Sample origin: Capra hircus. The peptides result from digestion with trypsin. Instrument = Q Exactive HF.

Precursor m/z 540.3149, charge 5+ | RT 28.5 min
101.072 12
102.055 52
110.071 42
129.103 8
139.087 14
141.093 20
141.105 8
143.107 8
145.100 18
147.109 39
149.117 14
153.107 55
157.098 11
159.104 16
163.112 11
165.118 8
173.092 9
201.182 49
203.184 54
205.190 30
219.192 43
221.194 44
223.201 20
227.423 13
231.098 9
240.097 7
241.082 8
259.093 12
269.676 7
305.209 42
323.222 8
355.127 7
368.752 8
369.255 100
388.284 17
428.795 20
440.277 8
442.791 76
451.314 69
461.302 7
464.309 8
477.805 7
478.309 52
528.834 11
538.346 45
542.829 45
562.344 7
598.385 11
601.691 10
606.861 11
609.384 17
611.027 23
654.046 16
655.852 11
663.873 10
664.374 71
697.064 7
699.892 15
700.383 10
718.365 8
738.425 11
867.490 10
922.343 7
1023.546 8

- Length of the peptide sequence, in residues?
  Residue count: 13.

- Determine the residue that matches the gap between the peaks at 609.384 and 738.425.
  A residue mass of 129.043, that of glutamate (E), matches the observed gap of 129.041.

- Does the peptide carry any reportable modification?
  Yes, the peptide carries an iTRAQ 8-plex tag on the N-terminus, an iTRAQ 8-plex tag on K1, an iTRAQ 8-plex tag on K8 and an iTRAQ 8-plex tag on K13.

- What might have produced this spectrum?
  [iTRAQ8plex]-K[iTRAQ8plex]FAEQDAK[iTRAQ8plex]EEASK[iTRAQ8plex] (high)

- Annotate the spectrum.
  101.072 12 imm. Q
102.055 52 imm. E
110.071 42 unknown
129.103 8 unknown
139.087 14 unknown
141.093 20 unknown
141.105 8 unknown
143.107 8 unknown
145.100 18 unknown
147.109 39 unknown
149.117 14 unknown
153.107 55 unknown
157.098 11 unknown
159.104 16 unknown
163.112 11 unknown
165.118 8 unknown
173.092 9 unknown
201.182 49 unknown
203.184 54 unknown
205.190 30 unknown
219.192 43 unknown
221.194 44 unknown
223.201 20 unknown
227.423 13 unknown
231.098 9 unknown
240.097 7 unknown
241.082 8 unknown
259.093 12 unknown
269.676 7 y2 2+
305.209 42 whole tag
323.222 8 unknown
355.127 7 unknown
368.752 8 unknown
369.255 100 b1 2+
388.284 17 unknown
428.795 20 unknown
440.277 8 unknown
442.791 76 b2 2+
451.314 69 y1
461.302 7 unknown
464.309 8 unknown
477.805 7 unknown
478.309 52 b3 2+
528.834 11 unknown
538.346 45 y2
542.829 45 b4 2+
562.344 7 K[iTRAQ8plex]E internal
598.385 11 unknown
601.691 10 unknown
606.861 11 b5 2+
609.384 17 y3
611.027 23 b8 3+
654.046 16 b9 3+
655.852 11 b6-NH3 2+
663.873 10 unknown
664.374 71 b6 2+
697.064 7 b10 3+
699.892 15 b7 2+
700.383 10 unknown
718.365 8 unknown
738.425 11 y4
867.490 10 unknown
922.343 7 unknown
1023.546 8 unknown

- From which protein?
  peptidylprolyl isomerase (FKBP5, A0A452EN21), residues 415 to 427.